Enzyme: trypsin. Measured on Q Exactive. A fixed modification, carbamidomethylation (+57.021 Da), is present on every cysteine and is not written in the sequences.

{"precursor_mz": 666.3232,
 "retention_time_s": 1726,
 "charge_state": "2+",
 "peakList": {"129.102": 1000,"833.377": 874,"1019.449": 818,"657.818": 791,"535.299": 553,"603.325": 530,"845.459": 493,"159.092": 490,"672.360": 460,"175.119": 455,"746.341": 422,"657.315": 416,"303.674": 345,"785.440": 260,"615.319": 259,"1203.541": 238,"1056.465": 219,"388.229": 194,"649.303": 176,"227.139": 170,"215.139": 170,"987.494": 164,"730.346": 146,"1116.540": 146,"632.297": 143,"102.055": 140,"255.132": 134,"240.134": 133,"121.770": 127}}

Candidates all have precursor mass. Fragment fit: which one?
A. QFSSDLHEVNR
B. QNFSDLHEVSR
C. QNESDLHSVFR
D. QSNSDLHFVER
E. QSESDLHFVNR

It is E, QSESDLHFVNR. b and y ions matched to peaks: 2 for A, 1 for B, 1 for C, 2 for D and 7 for E.

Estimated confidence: 99%
Ions assigned:
102.055: E immonium
175.119: y1
388.229: y3
535.299: y4
657.315: precursor-H2O²⁺
672.360: y5
785.440: y6
987.494: y8
1116.540: y9